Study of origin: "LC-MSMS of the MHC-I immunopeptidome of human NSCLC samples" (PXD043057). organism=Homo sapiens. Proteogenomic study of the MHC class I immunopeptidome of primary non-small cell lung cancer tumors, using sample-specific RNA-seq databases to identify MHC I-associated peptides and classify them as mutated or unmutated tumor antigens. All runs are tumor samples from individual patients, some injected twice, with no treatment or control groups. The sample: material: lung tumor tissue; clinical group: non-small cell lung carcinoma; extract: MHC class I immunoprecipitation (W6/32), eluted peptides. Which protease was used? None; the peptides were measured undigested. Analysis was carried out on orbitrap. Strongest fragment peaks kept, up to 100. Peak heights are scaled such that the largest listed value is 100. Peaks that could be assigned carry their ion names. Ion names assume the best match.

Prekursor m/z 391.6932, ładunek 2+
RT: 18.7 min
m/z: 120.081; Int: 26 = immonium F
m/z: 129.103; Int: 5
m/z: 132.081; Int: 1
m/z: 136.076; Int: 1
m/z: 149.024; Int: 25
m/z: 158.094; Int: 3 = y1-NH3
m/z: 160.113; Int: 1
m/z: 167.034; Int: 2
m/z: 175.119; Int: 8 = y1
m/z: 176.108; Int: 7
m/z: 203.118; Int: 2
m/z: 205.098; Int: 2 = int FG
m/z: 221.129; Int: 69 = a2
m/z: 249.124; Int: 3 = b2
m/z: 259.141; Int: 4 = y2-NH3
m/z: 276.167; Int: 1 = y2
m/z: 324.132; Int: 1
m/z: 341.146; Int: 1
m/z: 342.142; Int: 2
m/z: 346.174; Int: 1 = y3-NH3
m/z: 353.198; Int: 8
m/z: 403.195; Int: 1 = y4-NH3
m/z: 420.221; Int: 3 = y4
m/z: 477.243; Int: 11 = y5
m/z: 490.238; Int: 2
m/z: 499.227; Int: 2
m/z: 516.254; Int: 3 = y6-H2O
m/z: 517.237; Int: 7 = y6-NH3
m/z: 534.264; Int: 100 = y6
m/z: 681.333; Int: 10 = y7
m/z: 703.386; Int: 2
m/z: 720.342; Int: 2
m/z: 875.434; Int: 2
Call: TFGGGSTR, near certain
Modified residues: none | Elemental formula: C32H51N11O12 | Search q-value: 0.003 | From protein: Keratin, type I cytoskeletal 15 (KRT15, P19012) | Measured neutral mass: 781.372 Da